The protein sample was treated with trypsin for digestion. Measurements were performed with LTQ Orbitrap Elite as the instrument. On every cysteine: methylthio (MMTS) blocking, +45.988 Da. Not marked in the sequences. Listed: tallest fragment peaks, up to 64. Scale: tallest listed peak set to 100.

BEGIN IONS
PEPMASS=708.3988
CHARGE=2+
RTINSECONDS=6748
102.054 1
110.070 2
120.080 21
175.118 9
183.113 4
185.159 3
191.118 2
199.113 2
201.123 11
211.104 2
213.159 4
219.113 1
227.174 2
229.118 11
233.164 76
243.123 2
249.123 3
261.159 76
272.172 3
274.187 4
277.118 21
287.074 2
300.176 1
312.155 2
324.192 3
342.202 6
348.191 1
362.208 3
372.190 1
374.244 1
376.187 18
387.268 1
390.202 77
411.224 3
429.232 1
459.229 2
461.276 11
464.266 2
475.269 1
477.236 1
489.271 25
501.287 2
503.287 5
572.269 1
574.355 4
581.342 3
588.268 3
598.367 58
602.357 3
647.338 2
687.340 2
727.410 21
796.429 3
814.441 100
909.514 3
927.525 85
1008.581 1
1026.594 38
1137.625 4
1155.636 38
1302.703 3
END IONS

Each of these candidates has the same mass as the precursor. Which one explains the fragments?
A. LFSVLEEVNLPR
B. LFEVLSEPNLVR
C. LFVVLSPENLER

B: LFEVLSEPNLVR. Ion types: b and y; matched: 8 for A, 15 for B and 4 for C.

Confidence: high
Identified fragments: E immonium 102.05, F immonium 120.08, y1 175.12, int. LS-H2O 183.11, int. LS 201.12, int. VL 213.16, int. EV 229.12, a2 233.16, int. FE-CO 249.12, b2 261.16, y2 274.19, int. FE 277.12, int. EVL-H2O 324.19, int. EVL 342.20, a3 362.21, b3-H2O 372.19, int. FEV 376.19, y3 387.27, b3 390.20, int. EVLS 429.23, a4 461.28, y8 2+ 464.27, b4 489.27, a5 574.36, y5-NH3 581.34, y5 598.37, b5 602.36, y6 727.41, y7-H2O 796.43, y7 814.44, y8-H2O 909.51, y8 927.53, y9-H2O 1008.58, y9 1026.59, y10-H2O 1137.63, y10 1155.64, y11 1302.70